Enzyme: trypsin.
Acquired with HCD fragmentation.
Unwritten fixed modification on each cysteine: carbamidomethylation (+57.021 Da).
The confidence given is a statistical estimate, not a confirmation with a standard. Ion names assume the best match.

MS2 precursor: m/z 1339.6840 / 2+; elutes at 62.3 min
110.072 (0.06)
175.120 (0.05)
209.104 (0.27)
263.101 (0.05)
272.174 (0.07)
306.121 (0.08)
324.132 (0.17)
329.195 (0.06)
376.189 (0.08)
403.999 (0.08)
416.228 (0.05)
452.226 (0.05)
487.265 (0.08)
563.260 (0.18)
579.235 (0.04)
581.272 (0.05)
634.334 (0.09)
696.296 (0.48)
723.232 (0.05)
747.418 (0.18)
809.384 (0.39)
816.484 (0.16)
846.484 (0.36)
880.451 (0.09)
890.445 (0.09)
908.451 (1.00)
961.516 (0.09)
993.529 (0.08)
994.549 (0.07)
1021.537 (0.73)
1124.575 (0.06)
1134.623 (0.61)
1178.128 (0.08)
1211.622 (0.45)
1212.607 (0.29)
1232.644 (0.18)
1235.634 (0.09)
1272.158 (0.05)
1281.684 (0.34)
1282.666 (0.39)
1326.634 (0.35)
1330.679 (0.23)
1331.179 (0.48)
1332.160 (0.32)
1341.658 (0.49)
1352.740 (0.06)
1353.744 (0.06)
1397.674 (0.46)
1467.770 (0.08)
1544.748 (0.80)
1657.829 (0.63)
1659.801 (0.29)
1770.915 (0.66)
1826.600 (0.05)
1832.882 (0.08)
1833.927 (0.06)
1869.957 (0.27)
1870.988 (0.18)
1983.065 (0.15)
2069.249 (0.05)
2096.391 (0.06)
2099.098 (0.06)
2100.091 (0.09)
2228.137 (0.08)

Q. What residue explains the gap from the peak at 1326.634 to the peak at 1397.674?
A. The match is alanine (A): gap 71.040, residue mass 71.037.

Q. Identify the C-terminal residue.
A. Arginine (R).

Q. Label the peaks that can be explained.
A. y1 +R 175.12 | y2 +P 272.17 | y3 +G 329.20 | y4 +S 416.23 | y5 +A 487.27 | y6 +F 634.33 | y7 +L 747.42 | y8 +V 846.48 | y9 +D 961.52 | y10 +Y 1124.58 | y11 +S 1211.62 | y12 +D 1326.63 | y13 +A 1397.67 | y14 +F 1544.75 | y15 +L 1657.83 | y16 +I 1770.92 | y18 +LV 1983.07 | y21(2+) +KED 1178.13 | y22(2+) +D 1235.63 | b2 +HA 209.10 | b3 +D 324.13 | b4 +K 452.23 | b5 +E 581.27 | b6 +D 696.30 | b7 +L 809.38 | b8 +V 908.45 | b9 +I 1021.54 | b10 +L 1134.62 | b11 +F 1281.68 | b12 +A 1352.74 | b13 +D 1467.77 | b16 +SYD 1832.88 | b3-H2O 306.12 | b5-H2O 563.26 | b8-H2O 890.45 | a8 880.45 | prec-H2O(2+) 1330.68 | prec-NH3(2+) 1331.18 | immonium H 110.07 | b12 M+1 1353.74

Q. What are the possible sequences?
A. HADKEDLVILFADSYDVLFASGPR
Reliability: almost certain, 99%

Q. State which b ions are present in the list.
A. b2, b3, b4, b5, b6, b7, b8, b9, b10, b11, b12, b13 and b16.

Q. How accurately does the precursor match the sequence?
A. The theoretical value, m/z 1339.6767, yields a relative error of +5.5 ppm.

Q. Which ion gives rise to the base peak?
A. m/z 908.451 is due to b8, that is, the first 8 residues (HADKEDLV), charge 1+.

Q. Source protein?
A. Procollagen-lysine,2-oxoglutarate 5-dioxygenase 1 (PLOD1, Q02809), residues 88 to 111.